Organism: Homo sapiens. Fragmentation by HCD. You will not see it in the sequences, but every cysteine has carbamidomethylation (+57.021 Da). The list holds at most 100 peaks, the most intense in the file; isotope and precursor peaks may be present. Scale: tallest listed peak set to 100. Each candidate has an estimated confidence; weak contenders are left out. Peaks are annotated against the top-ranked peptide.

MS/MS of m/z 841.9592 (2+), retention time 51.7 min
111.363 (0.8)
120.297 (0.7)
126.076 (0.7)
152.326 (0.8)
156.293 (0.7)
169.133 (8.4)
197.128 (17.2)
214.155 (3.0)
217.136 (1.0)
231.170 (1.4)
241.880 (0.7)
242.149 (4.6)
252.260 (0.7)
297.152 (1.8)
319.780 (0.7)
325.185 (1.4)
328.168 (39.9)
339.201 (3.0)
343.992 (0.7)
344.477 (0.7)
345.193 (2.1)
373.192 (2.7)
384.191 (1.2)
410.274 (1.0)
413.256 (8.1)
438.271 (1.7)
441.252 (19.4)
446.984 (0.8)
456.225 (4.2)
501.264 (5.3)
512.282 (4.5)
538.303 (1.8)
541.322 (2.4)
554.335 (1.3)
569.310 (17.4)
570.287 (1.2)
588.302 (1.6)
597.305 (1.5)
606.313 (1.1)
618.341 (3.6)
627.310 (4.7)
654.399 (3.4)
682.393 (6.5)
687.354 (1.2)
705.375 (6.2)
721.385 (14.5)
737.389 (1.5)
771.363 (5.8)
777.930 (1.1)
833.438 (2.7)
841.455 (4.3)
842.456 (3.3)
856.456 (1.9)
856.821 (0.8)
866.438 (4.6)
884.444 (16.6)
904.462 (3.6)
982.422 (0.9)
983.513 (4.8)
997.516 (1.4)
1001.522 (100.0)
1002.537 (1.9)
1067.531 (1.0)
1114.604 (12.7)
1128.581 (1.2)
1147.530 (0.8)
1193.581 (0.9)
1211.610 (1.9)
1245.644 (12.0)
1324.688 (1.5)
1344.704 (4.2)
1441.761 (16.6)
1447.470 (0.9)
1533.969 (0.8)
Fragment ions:
  169.133 int(PV-CO)
  197.128 int(PV)
  214.155 a3
  231.170 y2
  242.149 b3
  297.152 int(PAQ)
  328.168 int(PVM)
  339.201 b4
  410.274 a5
  438.271 b5
  441.252 int(IPVM)
  501.264 y10 2+
  512.282 int(PAQSK)
  538.303 int(PVMIP)
  569.310 b6
  618.341 y6
  627.310 int(PAQSKD)
  654.399 a7
  682.393 b7
  705.375 y7
  721.385 y14 2+
  777.930 y15 2+
  833.438 y8
  904.462 y9
  983.513 y10-H2O
  1001.522 y10
  1114.604 y11
  1245.644 y12
  1344.704 y13
  1441.761 y14
Possible identities:
  GAIPVMIPAQSKDGSIV (confident, 99%)
Mods: none
Elemental formula: C74H127N19O23S
Calculated mass: 1681.9073 Da
Precursor mass error: -2.0 ppm
From protein: Coxsackievirus and adenovirus receptor (CXADR, P78310)
Protein positions: 349-365
Neutral mass: 1681.904 Da
Order taken from the database: G1-A2, K12-S15, I16-V17